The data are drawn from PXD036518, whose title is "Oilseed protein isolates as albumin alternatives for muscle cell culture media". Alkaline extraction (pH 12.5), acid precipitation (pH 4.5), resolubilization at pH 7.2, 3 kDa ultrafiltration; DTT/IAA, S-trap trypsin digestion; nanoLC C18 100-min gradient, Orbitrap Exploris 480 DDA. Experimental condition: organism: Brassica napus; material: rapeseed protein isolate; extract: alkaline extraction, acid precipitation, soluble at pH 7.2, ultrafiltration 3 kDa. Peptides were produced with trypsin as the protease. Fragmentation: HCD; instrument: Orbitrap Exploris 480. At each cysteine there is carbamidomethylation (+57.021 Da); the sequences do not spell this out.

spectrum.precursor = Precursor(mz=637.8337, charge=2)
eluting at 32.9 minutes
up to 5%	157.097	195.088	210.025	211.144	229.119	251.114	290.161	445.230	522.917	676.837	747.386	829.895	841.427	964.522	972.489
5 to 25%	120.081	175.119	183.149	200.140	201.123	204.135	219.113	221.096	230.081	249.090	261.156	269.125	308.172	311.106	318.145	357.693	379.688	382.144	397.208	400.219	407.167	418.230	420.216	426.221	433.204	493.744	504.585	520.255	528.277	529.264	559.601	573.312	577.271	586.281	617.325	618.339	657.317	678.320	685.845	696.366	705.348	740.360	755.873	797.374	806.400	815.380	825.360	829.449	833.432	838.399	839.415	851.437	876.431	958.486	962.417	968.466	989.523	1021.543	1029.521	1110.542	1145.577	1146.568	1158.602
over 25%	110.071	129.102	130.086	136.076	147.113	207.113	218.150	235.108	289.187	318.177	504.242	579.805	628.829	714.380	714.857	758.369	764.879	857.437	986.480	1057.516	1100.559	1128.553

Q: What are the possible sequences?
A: ERLEETVEAAK
Certainty: 0.99
Other candidates: none

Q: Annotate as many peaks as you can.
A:
m/z 129.102: y1-H2O
m/z 130.086: y1-NH3
m/z 147.113: y1
m/z 200.140: y2-H2O
m/z 201.123: y2-NH3
m/z 218.150: y2
m/z 269.125: b2-NH3
m/z 289.187: y3
m/z 379.688: b6 2+
m/z 400.219: y4-H2O
m/z 418.230: y4
m/z 420.216: b7-H2O 2+
m/z 493.744: b8 2+
m/z 520.255: b9-H2O 2+
m/z 528.277: b4
m/z 529.264: b9 2+
m/z 573.312: y10 2+
m/z 628.829: precursor-H2O 2+
m/z 657.317: b5
m/z 740.360: b6-H2O
m/z 747.386: y7
m/z 758.369: b6
m/z 857.437: b7
m/z 876.431: y8
m/z 958.486: a8
m/z 968.466: b8-H2O
m/z 972.489: y9-NH3
m/z 986.480: b8
m/z 989.523: y9
m/z 1029.521: a9
m/z 1057.516: b9
m/z 1100.559: a10
m/z 1110.542: b10-H2O
m/z 1128.553: b10

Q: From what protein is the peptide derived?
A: (rape) hypothetical protein (DARMORV10_C03P48910.1, A0A816I6M6, Brassica napus), residues 186 to 196 (not unique: other genes encoding it, 1).

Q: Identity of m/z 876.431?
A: m/z 876.431 is due to y8, that is, the last 8 residues (EETVEAAK), charge 1+.

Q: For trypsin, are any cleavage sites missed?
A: The missed-cleavage count is 1, with no cut after R2.

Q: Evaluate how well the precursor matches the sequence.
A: The computed m/z is 637.8330; the error is therefore +1.1 ppm.